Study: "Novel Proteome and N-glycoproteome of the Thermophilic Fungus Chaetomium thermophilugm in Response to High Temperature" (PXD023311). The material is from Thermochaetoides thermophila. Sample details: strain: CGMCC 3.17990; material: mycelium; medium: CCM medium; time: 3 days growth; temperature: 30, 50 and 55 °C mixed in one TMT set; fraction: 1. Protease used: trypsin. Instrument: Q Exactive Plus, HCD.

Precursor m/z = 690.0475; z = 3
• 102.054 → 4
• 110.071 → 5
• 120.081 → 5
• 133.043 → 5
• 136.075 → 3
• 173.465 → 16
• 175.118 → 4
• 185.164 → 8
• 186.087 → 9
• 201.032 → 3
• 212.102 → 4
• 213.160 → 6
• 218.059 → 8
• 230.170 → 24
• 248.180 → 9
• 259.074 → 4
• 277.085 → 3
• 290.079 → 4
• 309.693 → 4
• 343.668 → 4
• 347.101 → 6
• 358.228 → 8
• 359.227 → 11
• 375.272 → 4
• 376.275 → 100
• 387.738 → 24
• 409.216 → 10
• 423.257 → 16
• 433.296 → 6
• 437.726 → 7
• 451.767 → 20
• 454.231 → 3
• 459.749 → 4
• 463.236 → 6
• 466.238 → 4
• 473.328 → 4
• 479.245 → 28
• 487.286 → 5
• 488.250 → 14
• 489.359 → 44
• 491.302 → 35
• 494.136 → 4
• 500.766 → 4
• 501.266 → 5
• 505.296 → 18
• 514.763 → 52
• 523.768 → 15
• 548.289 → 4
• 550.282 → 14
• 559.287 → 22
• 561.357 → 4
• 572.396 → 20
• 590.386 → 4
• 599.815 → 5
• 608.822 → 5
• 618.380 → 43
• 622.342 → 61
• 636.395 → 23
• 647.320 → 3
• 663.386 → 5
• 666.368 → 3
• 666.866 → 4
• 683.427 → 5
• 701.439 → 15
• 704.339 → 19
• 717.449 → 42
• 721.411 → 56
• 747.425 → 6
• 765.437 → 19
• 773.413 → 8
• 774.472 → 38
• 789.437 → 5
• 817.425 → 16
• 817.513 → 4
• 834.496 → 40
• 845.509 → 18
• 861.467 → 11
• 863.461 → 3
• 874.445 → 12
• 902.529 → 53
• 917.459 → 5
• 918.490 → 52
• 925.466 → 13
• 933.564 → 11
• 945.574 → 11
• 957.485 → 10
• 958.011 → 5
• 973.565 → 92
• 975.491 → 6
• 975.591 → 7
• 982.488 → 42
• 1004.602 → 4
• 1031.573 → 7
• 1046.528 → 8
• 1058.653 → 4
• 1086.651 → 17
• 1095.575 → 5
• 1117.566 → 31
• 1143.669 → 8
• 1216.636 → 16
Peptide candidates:
#1 [+229.1629]-QFLVGAGAIGC[+57.0215]EM[+15.9949]LK[+229.1629] | 0.99
Modified residues: a TMT 6/10/11-plex tag on the N-terminus, carbamidomethylation on C11, oxidation on M13 and a TMT 6/10/11-plex tag on K15; Calculated mass: 2067.1262 Da; Precursor error: -2.7 ppm; Cleavages seen: 14 of 14; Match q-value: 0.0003; Organism: Chaetomium thermophilum; Measured neutral mass: 2067.121 Da; Order taken from the database: none
Ion assignments:
- 376.275: y1+
- 489.359: y2+
- 636.395: y3+
- 765.437: y4+
- 925.466: y5+
- 463.236: y5++
- 982.488: y6+
- 1095.575: y7+
- 548.289: y7++
- 358.228: b1+
- 505.296: b2+
- 618.380: b3+
- 717.449: b4+
- 774.472: b5+
- 845.509: b6+
- 902.529: b7+
- 973.565: b8+
- 1086.651: b9+
- 1143.669: b10+
- 572.396: y3-CH4SO+
- 701.439: y4-CH4SO+
- 747.425: y4-H2O+
- 861.467: y5-CH4SO+
- 454.231: y5-H2O++
- 918.490: y6-CH4SO+
- 1031.573: y7-CH4SO+
- 773.413: y13-H2O++
- 487.286: b2-H2O+
- 590.386: a3+
- 817.513: a6+
- 945.574: a8+
- 1058.653: a9+
- 185.164: int(LV-CO)
- 186.087: int(GAG)
- 213.160: int(LV)
- 218.059: int(GC[+57.0215])
- 259.074: int(EM[+15.9949]-H2O)
- 277.085: int(EM[+15.9949])
- 290.079: int(C[+57.0215]E)
- 347.101: int(GC[+57.0215]E)
- 494.136: int(GC[+57.0215]EM[+15.9949])
- 102.054: E immonium
- 120.081: F immonium
- 133.043: C(cam) immonium
- 230.170: cleaved tag